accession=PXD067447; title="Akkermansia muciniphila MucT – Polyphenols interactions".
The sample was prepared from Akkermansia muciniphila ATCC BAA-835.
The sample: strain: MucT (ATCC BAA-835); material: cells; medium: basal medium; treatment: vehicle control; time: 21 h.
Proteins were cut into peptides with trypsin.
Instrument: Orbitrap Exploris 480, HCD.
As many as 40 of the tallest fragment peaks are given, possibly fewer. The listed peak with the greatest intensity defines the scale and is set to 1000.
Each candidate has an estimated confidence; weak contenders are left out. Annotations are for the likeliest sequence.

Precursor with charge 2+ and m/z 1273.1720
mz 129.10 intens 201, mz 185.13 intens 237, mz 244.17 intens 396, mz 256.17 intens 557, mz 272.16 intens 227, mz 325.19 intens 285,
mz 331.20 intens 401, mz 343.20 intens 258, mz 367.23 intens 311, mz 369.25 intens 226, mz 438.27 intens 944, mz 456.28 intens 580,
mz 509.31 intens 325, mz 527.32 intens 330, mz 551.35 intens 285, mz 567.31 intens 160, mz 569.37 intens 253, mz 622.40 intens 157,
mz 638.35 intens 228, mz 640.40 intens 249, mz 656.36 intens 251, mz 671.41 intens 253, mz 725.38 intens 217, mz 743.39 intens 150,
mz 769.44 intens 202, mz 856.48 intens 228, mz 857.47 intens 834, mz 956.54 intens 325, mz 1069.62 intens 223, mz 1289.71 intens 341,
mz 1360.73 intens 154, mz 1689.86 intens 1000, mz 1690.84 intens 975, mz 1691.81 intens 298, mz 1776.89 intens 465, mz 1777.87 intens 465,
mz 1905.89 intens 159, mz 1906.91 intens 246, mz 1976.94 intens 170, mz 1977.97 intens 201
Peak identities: 1689.86 -> y16 | 438.27 -> b5-H2O | 857.47 -> y8 | 456.28 -> b5 | 256.17 -> b3 | 1776.89 -> y17 | 331.20 -> y3 | 244.17 -> y2 | 1289.71 -> y12 | 956.54 -> y9 | 551.35 -> b6-H2O | 671.41 -> y6 | 569.37 -> b6 | 640.40 -> b7 | 1906.91 -> y18 isotope | 185.13 -> b2 | 856.48 -> b9 | 272.16 -> ALS internal | 369.25 -> b4 | 1069.62 -> y10 | 769.44 -> b8 | 129.10 -> y1-H2O | 1976.94 -> y19 | 1905.89 -> y18 | 622.40 -> b7-H2O | 1360.73 -> y13
Likeliest peptide: ALALSLAESPECAGYLVGENILSPK
Match probability: 0.99
Not ruled out: none
Intensity explained: 68%
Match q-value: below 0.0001
Protein: Dihydrolipoamide acetyltransferase component of pyruvate dehydrogenase complex (Amuc_0885, B2UQI3)
Protein positions: 262-286
Protein's organism: Akkermansia muciniphila
Order not fixed by the main ion series: A1-L2, P10-C12, G14-Y15, G18-E19, N20-L22, P24-K25